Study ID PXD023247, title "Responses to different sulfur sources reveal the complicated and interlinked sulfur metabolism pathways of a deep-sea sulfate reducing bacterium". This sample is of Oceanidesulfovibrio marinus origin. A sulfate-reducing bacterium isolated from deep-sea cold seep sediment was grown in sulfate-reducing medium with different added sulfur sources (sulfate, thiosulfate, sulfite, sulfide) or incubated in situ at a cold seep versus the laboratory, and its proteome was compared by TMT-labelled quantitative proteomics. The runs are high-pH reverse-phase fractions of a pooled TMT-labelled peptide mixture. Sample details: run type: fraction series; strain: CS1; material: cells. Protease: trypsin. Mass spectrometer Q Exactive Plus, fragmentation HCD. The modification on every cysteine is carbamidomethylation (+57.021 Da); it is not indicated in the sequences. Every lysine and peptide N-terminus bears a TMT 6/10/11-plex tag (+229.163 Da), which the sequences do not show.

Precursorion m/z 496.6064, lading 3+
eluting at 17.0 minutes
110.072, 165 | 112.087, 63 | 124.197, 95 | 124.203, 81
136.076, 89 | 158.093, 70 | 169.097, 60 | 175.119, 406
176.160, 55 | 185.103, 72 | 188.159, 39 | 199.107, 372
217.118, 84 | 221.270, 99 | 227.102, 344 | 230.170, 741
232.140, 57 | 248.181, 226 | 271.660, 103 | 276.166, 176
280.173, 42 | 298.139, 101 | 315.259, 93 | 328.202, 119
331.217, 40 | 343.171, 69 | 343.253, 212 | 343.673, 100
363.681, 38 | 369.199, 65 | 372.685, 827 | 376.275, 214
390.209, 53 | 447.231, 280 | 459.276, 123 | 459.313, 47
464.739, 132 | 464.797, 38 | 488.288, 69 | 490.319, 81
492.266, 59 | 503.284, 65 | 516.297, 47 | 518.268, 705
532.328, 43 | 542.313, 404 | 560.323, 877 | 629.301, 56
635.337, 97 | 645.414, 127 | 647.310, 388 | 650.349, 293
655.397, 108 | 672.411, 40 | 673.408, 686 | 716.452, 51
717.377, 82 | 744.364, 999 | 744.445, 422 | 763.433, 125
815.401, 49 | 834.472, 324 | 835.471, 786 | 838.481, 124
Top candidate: TGATLAPEAGSQR (almost certain)
Modifications: only the fixed ones; Theoretical neutral mass: 1486.7943 Da; Cleavages seen: 10 of 12; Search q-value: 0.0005; Observed mass: 1486.797 Da
Explained peaks:
y1	175.12
y3	390.21
y4	447.23
y5	518.27
y6	647.31
y7	744.36
y7^2	372.69
y8	815.40
b1	331.22
b3	459.28
b4	560.32
b5	673.41
b6	744.45
y1-NH3	158.09
y6-H2O	629.30
y7-H2O^2	363.68
b4-H2O	542.31
b5-H2O	655.40
a4	532.33
a5	645.41
a6	716.45
internal AP	169.10
internal PE-CO	199.11
internal PE	227.10
internal APE	298.14
immonium R-NH3	112.09
tag ion	230.17